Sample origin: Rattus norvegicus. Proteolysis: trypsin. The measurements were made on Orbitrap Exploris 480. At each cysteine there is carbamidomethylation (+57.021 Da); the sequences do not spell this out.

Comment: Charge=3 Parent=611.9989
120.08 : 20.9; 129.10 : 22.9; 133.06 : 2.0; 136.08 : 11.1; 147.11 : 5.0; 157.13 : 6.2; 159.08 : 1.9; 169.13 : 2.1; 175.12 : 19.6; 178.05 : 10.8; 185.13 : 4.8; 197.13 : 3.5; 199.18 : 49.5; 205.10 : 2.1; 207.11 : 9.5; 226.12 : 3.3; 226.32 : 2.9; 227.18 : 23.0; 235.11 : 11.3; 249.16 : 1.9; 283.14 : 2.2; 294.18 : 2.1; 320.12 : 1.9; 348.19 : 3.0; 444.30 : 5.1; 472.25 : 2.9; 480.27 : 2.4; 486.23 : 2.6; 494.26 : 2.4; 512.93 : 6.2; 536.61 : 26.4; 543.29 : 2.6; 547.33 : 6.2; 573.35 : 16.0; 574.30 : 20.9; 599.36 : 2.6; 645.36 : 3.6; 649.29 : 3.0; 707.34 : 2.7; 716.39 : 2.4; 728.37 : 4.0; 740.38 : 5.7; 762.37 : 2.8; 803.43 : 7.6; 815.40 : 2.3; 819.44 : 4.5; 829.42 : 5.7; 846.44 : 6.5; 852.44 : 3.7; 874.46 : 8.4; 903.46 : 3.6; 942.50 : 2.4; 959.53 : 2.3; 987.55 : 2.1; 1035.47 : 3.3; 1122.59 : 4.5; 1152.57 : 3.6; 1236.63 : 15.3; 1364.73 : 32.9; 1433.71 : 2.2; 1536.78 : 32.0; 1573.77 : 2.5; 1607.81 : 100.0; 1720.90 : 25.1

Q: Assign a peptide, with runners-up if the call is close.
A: {"ILAGDKNYITGDELRR": 0.99}

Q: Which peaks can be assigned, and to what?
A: 175.12 = y_1 +R, 444.30 = y_3 +LR, 573.35 = y_4 +E, 846.44 = y_7 +TGD, 959.53 = y_8 +I, 480.27 = y_8++, 1122.59 = y_9 +Y, 1236.63 = y_10 +N, 1364.73 = y_11 +K, 740.38 = y_12++ +D, 1536.78 = y_13 +G, 512.93 = y_13+++, 1607.81 = y_14 +A, 536.61 = y_14+++, 1720.90 = y_15 +L, 574.30 = y_15+++, 227.18 = b_2 +IL, 728.37 = y_6-NH3, 829.42 = y_7-NH3, 942.50 = y_8-NH3, 852.44 = y_15-NH3++, 348.19 = b_7-NH3++, 199.18 = a_2, 157.13 = int(LA-CO), 159.08 = int(TG), 185.13 = int(LA), 136.08 = immonium Y
Likely co-fragmented peptide: AYIASAGADALAK, 2+, precursor 611.33. Ions: 147.11 = y_1, 235.11 = b_2, 645.36 = y_7, 716.39 = y_8, 803.43 = y_9, 874.46 = y_10, 987.55 = y_11